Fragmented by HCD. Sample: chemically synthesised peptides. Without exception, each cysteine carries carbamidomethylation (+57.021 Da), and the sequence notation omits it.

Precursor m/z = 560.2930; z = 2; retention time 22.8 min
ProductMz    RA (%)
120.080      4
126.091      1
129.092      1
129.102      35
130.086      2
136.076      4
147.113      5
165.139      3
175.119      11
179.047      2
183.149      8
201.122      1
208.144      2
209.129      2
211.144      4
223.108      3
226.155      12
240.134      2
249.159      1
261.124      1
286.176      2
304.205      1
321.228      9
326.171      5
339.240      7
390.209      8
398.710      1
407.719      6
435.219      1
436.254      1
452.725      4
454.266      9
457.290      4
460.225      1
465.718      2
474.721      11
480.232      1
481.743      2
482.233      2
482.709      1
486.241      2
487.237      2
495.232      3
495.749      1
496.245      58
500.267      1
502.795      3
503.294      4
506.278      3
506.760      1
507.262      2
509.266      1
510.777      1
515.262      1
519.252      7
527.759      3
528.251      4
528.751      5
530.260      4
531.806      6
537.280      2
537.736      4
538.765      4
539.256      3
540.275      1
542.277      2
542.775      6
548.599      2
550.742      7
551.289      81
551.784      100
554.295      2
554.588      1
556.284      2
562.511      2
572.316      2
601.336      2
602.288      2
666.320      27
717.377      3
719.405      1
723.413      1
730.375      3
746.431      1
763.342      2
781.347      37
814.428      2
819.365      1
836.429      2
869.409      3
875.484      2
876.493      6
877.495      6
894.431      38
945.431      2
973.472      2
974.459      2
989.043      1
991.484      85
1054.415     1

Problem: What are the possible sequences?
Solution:
- KPLDFESQR, probability 99%

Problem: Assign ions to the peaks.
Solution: 175.119 (y1), 390.209 (y3), 519.252 (y4), 666.320 (y5), 781.347 (y6), 894.431 (y7), 991.484 (y8), 496.245 (y8++), 226.155 (b2), 339.240 (b3), 454.266 (b4), 601.336 (b5), 730.375 (b6), 763.342 (y6-H2O), 973.472 (y8-H2O), 974.459 (y8-NH3), 487.237 (y8-H2O++), 208.144 (b2-H2O), 209.129 (b2-NH3), 321.228 (b3-H2O), 436.254 (b4-H2O), 551.289 (precursor-H2O++), 551.784 (precursor-NH3++), 183.149 (int(PL-CO)), 211.144 (int(PL)), 326.171 (int(PLD)), 120.080 (Imm-F)

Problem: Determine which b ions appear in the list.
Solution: b2, b3, b4, b5 and b6.

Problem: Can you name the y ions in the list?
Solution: y1, y3, y4, y5, y6, y7 and y8.